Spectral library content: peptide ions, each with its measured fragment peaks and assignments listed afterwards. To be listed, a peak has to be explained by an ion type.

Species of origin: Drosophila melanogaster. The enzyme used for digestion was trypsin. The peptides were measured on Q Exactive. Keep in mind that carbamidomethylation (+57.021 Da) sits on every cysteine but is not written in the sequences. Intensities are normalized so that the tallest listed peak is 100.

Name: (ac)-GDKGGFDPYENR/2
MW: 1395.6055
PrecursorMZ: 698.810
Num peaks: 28
120.080 2 imm. F
136.076 2 imm. Y
175.119 5 y1+
187.071 2 a2+
244.128 6 internal DK
261.124 1 internal PY
289.162 9 y2+
325.150 4 b3-H2O+
343.162 1 b3+
382.170 5 b4-H2O+
390.162 1 internal PYE
400.185 5 b4+
457.205 3 b5+
576.275 2 a6+
581.263 1 y4+
604.264 2 b6+
649.291 2 y11++
661.295 4 y5-NH3+
678.319 100 y5+
689.798 3 precursor-H2O++
690.289 3 precursor-NH3++
701.282 2 b7-H2O+
719.296 14 b7+
793.347 9 y6+
940.407 4 y7+
997.435 21 y8+
1054.461 37 y9+
1182.545 10 y10+
Assignment confidence: 99%

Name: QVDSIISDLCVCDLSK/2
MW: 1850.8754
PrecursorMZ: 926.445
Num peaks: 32
101.071 8 a1+
129.102 14 y1-H2O+
130.086 5 y1-NH3+
147.112 13 y1+
200.139 42 a2+
210.123 8 b2-H2O+
211.107 20 b2-NH3+
228.134 16 b2+
234.144 16 y2+
298.140 6 internal DSI-H2O
316.152 7 internal DSI
325.151 18 b3-H2O+
326.132 8 b3-NH3+
347.229 13 y3+
412.181 29 b4-H2O+
413.167 26 b4-NH3+
430.191 20 b4+
525.264 27 b5-H2O+
526.252 20 b5-NH3+
543.278 11 b5+
622.286 39 y5+
638.350 8 b6-H2O+
656.358 7 b6+
721.345 24 y6+
881.386 22 y7+
917.427 8 precursor-H2O++
994.459 33 y8+
1109.497 18 y9+
1196.527 100 y10+
1309.614 79 y11+
1422.685 9 y12+
1624.748 9 y14+
Assignment confidence: 99%

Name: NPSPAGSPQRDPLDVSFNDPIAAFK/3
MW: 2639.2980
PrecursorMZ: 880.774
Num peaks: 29
120.081 15 imm. F
129.102 16 y1-H2O+
130.087 4 y1-NH3+
147.112 6 y1+
157.097 4 internal PS-CO
169.098 4 internal PA
185.092 7 internal PS
195.077 31 b2-NH3+
207.112 9 internal SF-CO
212.103 100 b2+
235.108 7 internal SF
256.130 4 internal SPA
281.127 6 b3-H2O+
282.108 20 b3-NH3+
294.181 11 y2+
299.135 20 b3+
365.216 9 y3+
436.256 11 y4+
497.237 4 internal PSPAGS
611.285 8 b7+
646.392 72 y6+
708.338 5 b8+
716.839 4 b14++
875.455 26 y8+
1015.517 6 y18++
1087.545 6 y20++
1109.562 9 y10+
1171.595 82 y22++
1208.625 10 y11+
Assignment confidence: 99%

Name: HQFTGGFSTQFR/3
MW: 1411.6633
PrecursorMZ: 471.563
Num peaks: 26
110.072 19 imm. H
120.081 100 imm. F
158.092 4 y1-NH3+
175.119 17 y1+
177.102 2 internal GF-CO
205.097 4 internal GF
216.099 2 internal TGG
221.128 4 internal FT-CO
249.098 2 b2-NH3+
249.120 2 internal FT
266.125 13 b2+
277.129 2 b5-H2O++
305.161 4 y2-NH3+
322.187 15 y2+
395.182 3 b3-H2O+
413.194 5 b3+
433.221 3 y3-NH3+
450.245 13 y3+
496.233 16 b4-H2O+
551.292 19 y4+
611.259 5 b6-NH3+
621.300 2 y5-NH3+
628.282 28 b6+
638.325 30 y5+
775.344 3 b7+
882.409 2 y8-NH3+
Assignment confidence: 99%